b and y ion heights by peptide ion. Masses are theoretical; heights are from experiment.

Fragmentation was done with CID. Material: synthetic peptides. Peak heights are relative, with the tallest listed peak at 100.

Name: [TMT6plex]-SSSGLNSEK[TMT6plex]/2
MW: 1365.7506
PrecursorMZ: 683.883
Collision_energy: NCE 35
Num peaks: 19
317.202 13 b(1)
376.276 61 y(1)
404.234 7 b(2)
410.242 2 y(5)++
438.753 2 y(6)++
491.266 13 b(3)
505.318 13 y(2)
525.785 2 y(8)++
548.288 21 b(4)
592.350 36 y(3)
661.372 100 b(5)
706.393 21 y(4)
775.415 30 b(6)
819.477 11 y(5)
862.447 13 b(7)
876.499 23 y(6)
963.531 28 y(7)
991.489 45 b(8)
1050.563 25 y(8)

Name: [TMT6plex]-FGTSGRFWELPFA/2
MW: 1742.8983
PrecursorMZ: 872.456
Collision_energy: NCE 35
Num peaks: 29
334.176 13 y(3)
377.239 13 b(1)
418.235 3 b(6)++
434.260 8 b(2)
447.260 5 y(4)
491.769 8 b(7)++
535.308 10 b(3)
576.303 5 y(5)
584.809 8 b(8)++
605.306 5 y(10)++
622.340 8 b(4)
649.330 100 b(9)++
655.830 2 y(11)++
679.361 9 b(5)
684.341 3 y(12)++
705.872 74 b(10)++
754.398 37 b(11)++
762.382 4 y(6)
827.933 36 b(12)++
835.462 9 b(6)
982.531 3 b(7)
1065.552 5 y(8)
1122.573 13 y(9)
1168.610 5 b(8)
1209.605 17 y(10)
1297.653 22 b(9)
1310.653 6 y(11)
1367.674 27 y(12)
1410.737 32 b(10)

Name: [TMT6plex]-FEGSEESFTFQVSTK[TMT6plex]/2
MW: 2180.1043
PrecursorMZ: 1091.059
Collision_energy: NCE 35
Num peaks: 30
376.276 32 y(1)
377.239 25 b(1)
477.323 31 y(2)
506.281 64 b(2)
520.303 2 y(7)++
563.303 21 b(3)
564.355 100 y(3)
650.335 30 b(4)
663.424 65 y(4)
766.396 1 y(11)++
779.377 63 b(5)
791.482 41 y(5)
908.420 95 b(6)
938.551 63 y(6)
995.452 57 b(7)
1039.599 75 y(7)
1142.520 45 b(8)
1186.667 39 y(8)
1243.568 38 b(9)
1273.699 71 y(9)
1390.636 24 b(10)
1402.742 48 y(10)
1518.695 67 b(11)
1531.784 17 y(11)
1617.763 54 b(12)
1618.816 38 y(12)
1675.838 43 y(13)
1704.795 14 b(13)
1804.880 15 y(14)
1805.843 21 b(14)

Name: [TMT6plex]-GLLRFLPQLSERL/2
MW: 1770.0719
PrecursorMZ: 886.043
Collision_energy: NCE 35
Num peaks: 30
287.192 2 b(1)
288.203 8 y(2)
373.214 1 y(6)++
400.276 9 b(2)
504.278 6 y(4)
513.360 14 b(3)
513.837 8 b(7)++
551.816 1 y(9)++
577.866 11 b(8)++
617.362 3 y(5)
629.867 4 y(10)++
634.408 16 b(9)++
669.461 14 b(4)
677.924 12 b(10)++
686.409 9 y(11)++
742.951 35 y(12)++
745.420 4 y(6)
816.529 8 b(5)
820.496 100 b(12)++
842.473 39 y(7)
929.613 22 b(6)
955.557 10 y(8)
1026.666 2 b(7)
1102.625 23 y(9)
1154.725 7 b(8)
1267.809 12 b(9)
1354.841 8 b(10)
1371.811 2 y(11)
1483.883 25 b(11)
1484.895 16 y(12)

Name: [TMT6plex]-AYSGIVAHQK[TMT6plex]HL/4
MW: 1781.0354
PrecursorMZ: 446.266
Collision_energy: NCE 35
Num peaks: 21
269.161 3 y(2)
301.207 1 b(1)
321.529 5 y(6)+++
354.552 26 y(7)+++
377.742 6 y(4)++
392.247 6 y(8)+++
411.254 10 y(9)+++
440.265 1 y(10)+++
464.271 4 b(2)
481.790 32 y(6)++
505.301 5 b(10)+++
514.790 1 b(8)++
531.325 100 y(7)++
551.303 21 b(3)
587.867 8 y(8)++
608.324 34 b(4)
616.377 9 y(9)++
626.419 3 y(3)
659.893 1 y(10)++
721.408 19 b(5)
754.477 1 y(4)

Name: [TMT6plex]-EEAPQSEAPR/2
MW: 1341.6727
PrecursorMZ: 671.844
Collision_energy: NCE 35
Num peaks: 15
272.172 12 y(2)
343.209 71 y(3)
344.175 12 y(6)++
359.213 33 b(1)
472.251 12 y(4)
488.255 83 b(2)
559.292 100 b(3)
656.345 17 b(4)
784.404 100 b(5)
855.432 88 y(8)
871.436 17 b(6)
984.474 50 y(9)
1000.478 100 b(7)
1071.516 67 b(8)
1168.568 8 b(9)

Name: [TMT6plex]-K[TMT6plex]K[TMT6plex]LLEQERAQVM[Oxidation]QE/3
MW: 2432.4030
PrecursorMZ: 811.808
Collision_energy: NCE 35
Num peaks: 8
585.931 50 b(4)++
650.281 75 y(5)
714.481 25 b(6)++
779.003 100 b(7)++
857.053 25 b(8)++
956.601 50 b(10)++
1006.462 75 y(8)
1079.653 50 b(12)++